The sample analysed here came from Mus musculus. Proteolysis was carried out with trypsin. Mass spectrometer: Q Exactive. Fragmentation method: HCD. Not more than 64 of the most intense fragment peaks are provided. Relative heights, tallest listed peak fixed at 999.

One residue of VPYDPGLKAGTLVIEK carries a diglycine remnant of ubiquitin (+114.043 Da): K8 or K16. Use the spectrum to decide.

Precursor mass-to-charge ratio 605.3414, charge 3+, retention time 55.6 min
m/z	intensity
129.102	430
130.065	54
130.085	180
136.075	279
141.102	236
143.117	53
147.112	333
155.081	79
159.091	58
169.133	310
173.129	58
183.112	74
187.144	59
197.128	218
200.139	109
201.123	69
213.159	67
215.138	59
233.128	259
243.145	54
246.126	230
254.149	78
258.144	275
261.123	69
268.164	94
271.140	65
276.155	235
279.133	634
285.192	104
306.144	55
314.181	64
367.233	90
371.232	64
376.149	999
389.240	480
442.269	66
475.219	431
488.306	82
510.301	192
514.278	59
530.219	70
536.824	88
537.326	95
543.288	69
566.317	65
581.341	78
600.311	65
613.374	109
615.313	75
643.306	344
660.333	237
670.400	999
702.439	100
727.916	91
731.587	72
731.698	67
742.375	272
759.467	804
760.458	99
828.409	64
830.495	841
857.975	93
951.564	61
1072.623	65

Modification site K8, peptide VPYDPGLK[GG]AGTLVIEK. Fits K8, not K16: y3 at 389.240, y7 at 759.467 and y8 at 830.495.

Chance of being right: 0.99
Ions assigned: 147.11: y1; 276.16: y2; 389.24: y3; 488.31: y4; 702.44: y6; 759.47: y7; 830.50: y8; 1072.62: y9; 536.82: y9++; 670.40: y12++; 727.92: y13++; 857.98: y15++; 197.13: b2; 475.22: b4; 742.38: b7; 129.10: y1-H2O; 130.09: y1-NH3; 258.14: y2-H2O; 371.23: y3-H2O; 169.13: a2; 155.08: internal-PG; 187.14: internal-TL-CO; 213.16: internal-LV; 215.14: internal-TL; 233.13: internal-PY-CO; 261.12: internal-PY; 268.16: internal-PGL; 314.18: internal-K[GG]A; 376.15: internal-PYD; 510.30: internal-PGLK[GG]; 581.34: internal-PGLK[GG]A; 643.31: internal-PYDPGL; 136.08: Imm-Y; 537.33: y9++ 13C